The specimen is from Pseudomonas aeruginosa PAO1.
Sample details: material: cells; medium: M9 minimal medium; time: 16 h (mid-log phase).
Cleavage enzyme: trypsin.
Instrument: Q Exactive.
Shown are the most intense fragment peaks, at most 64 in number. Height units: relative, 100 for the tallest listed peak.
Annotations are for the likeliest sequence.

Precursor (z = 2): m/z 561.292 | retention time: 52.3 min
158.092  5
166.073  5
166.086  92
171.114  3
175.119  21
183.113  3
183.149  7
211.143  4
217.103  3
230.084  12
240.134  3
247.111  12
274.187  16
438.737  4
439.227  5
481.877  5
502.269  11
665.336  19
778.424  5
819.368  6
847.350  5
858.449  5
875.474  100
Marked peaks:
- 175.119: y1
- 502.269: y4
- 665.336: y5
- 778.424: y6
- 875.474: y7
- 247.111: b2
- 158.092: y1-NH3
- 858.449: y7-NH3
- 183.113: b2-CH4SO
- 183.149: PL-CO internal
- 211.143: PL internal
Candidate sequences:
#1 VM[Oxidation]PLYQQAR: 0.99
Elemental formula: C49H80N14O14S
Monoisotopic mass: 1120.5699 Da
Intensity explained: 55%
Bond coverage: 5 of 8
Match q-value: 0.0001
Taxon: Pseudomonas aeruginosa
Measured neutral mass: 1120.569 Da
Order not shown by the fragments: V1-M2, Q6-A8